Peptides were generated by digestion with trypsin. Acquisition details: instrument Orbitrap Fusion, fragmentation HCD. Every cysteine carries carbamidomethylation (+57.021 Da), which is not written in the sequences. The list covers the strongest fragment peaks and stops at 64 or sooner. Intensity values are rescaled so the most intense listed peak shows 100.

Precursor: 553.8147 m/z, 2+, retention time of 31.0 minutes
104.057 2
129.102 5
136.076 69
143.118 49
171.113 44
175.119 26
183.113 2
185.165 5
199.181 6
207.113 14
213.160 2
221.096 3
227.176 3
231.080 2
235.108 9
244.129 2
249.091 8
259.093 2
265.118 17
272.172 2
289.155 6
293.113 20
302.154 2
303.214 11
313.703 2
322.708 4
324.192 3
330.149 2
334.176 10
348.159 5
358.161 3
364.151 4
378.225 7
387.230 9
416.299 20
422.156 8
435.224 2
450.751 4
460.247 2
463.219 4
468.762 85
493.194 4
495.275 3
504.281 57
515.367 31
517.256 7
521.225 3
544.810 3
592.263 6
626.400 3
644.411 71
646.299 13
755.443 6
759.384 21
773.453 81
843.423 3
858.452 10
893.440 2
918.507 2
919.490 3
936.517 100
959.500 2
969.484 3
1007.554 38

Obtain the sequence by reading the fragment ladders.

The precursor ion at m/z 553.8147 carries charge 2+, so its neutral mass is 1105.615 Da.

y series, C-terminal residue first, counted from water plus a proton (19.018):
y1 175.119: +156.101 = R
y2 303.214: +128.095 = K
y3 416.299: +113.085 = L/I
y4 515.367: +99.068 = V
y5 644.411: +129.044 = E
y6 773.453: +129.042 = E
y7 936.517: +163.064 = Y
y8 1007.554: +71.037 = A
Final y -> MH+: 99.07 = V

b series, N-terminal residue first, counted from a proton (1.007):
b2 171.113: +170.106 = a gap consistent with A + V, or G + L/I
b3 334.176: +163.063 = Y
b4 463.219: +129.043 = E
b5 592.263: +129.044 = E

With a calculated mass of 1105.613 Da, VAYEEVLKR is the matched peptide. These steps cannot tell L from I.

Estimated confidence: near certain, 99%
Peak identities:
175.119 y1
303.214 y2
416.299 y3
515.367 y4
644.411 y5
322.708 y5 2+
773.453 y6
387.230 y6 2+
936.517 y7
468.762 y7 2+
1007.554 y8
504.281 y8 2+
171.113 b2
334.176 b3
463.219 b4
592.263 b5
626.400 y5-H2O
313.703 y5-H2O 2+
755.443 y6-H2O
378.225 y6-H2O 2+
918.507 y7-H2O
919.490 y7-NH3
460.247 y7-NH3 2+
495.275 y8-H2O 2+
143.118 a2
435.224 a4
544.810 parent-H2O 2+
185.165 int. VL-CO
207.113 int. AY-CO
213.160 int. VL
235.108 int. AY
259.093 int. EE
265.118 int. YE-CO
293.113 int. YE
358.161 int. EEV
364.151 int. AYE
422.156 int. YEE
493.194 int. AYEE
521.225 int. YEEV
136.076 imm Y